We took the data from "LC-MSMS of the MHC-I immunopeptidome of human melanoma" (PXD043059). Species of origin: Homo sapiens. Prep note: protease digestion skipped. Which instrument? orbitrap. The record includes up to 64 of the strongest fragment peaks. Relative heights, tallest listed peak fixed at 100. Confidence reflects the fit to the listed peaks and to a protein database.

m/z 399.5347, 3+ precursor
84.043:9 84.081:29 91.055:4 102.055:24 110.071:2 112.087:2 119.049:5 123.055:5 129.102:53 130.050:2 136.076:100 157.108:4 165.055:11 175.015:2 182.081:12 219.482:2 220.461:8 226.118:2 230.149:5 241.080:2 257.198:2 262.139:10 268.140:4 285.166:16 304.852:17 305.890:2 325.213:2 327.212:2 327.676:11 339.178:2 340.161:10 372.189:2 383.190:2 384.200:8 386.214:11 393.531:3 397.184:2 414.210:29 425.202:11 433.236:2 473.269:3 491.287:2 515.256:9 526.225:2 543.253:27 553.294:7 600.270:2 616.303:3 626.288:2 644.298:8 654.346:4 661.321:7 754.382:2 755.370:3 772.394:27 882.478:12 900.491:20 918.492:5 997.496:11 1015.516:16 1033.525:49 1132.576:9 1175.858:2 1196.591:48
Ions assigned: 182.08 -> y1 +Y, 425.20 -> y3 +KD, 553.29 -> y4 +K, 654.35 -> y5 +T, 327.68 -> y5(2+), 285.17 -> b2 +RQ, 414.21 -> b3 +E, 543.25 -> b4 +E, 644.30 -> b5 +T, 772.39 -> b6 +K, 900.49 -> b7 +K, 1015.52 -> b8 +D, 383.19 -> y6-H2O(2+), 268.14 -> b2-NH3, 397.18 -> b3-NH3, 526.23 -> b4-NH3, 626.29 -> b5-H2O, 754.38 -> b6-H2O, 755.37 -> b6-NH3, 882.48 -> b7-H2O, 997.50 -> b8-H2O, 386.21 -> a3, 515.26 -> a4, 616.30 -> a5, 393.53 -> parent-H2O(3+), 1196.59 -> parent, 230.15 -> internal TK, 257.20 -> internal KK, 473.27 -> internal TKKD, 84.04 -> immonium E-H2O, 84.08 -> immonium K-NH3, 102.06 -> immonium E, 112.09 -> immonium R-NH3, 136.08 -> immonium Y
Best hit: RQEETKKDY [0.99]
Formula: C50H81N15O19; Share of listed intensity explained: 67%; Bond coverage: 7 of 8; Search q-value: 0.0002; Protein match: Ankyrin repeat domain-containing protein 27 (ANKRD27, Q96NW4); Observed mass: 1195.582 Da; Order not shown by the fragments: R1-Q2